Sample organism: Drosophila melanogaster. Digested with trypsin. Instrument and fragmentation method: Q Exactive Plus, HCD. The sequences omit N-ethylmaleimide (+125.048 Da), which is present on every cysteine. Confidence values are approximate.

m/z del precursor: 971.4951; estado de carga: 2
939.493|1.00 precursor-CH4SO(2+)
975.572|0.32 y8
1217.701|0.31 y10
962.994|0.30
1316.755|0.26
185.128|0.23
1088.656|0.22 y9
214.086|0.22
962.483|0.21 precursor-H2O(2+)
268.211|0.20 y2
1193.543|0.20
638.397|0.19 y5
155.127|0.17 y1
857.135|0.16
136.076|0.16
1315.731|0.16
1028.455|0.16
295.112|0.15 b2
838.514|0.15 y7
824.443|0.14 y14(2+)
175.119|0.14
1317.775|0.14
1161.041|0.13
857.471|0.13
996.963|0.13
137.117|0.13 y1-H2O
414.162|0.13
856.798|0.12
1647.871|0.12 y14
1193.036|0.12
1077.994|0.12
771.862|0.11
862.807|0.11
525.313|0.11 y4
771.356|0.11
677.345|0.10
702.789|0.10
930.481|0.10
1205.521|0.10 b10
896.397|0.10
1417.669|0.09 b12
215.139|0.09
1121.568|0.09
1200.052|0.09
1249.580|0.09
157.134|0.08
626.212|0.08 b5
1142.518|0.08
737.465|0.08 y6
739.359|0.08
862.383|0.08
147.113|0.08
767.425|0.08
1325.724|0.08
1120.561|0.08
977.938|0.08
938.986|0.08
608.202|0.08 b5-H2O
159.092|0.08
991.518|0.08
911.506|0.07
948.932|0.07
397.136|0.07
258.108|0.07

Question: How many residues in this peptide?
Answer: The peptide is 16 residues long.

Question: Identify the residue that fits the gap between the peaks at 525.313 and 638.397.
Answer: A gap of 113.084 fits leucine or isoleucine (L/I), residue mass 113.084.

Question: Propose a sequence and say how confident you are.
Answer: {"FM(+15.99)DSEVELHTVIQELK(+8.01)": "high, 99%"}

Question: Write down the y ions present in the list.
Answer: y1, y2, y4, y5, y6, y7, y8, y9, y10 and y14.

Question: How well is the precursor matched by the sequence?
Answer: Expected m/z 971.4895; deviation +5.7 ppm.